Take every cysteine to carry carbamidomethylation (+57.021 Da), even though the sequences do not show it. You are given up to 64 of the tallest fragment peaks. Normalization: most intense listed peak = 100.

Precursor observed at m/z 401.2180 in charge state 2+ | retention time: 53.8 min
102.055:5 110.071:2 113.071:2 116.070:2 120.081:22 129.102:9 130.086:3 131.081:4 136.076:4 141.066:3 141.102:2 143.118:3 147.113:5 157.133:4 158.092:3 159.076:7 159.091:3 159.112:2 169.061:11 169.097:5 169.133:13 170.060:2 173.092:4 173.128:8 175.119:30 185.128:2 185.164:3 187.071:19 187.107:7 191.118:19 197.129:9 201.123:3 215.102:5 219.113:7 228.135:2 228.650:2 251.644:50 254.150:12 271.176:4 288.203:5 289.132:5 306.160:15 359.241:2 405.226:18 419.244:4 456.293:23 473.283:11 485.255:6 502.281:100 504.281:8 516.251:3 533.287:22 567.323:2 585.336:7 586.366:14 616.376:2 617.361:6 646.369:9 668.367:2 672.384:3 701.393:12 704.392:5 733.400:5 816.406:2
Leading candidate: EGIPVMR (confidence 90%)
PTMs: none
Chemical formula: C34H60N10O10S
Error: -0.0 ppm
Matched intensity: 50%
Observed mass: 800.421 Da
Identified fragments: 502.28: y4, 251.64: y4 2+, 175.12: y1, 187.07: b2, 405.23: y3, 306.16: y2, 169.13: int PV-CO, 169.06: b2-H2O, 197.13: int PV, 159.08: a2, 485.26: y4-NH3, 102.06: a1, 289.13: y2-NH3, 158.09: y1-NH3, 672.38: y6

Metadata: The digest was prepared with trypsin. Acquisition: HCD on Q Exactive HF.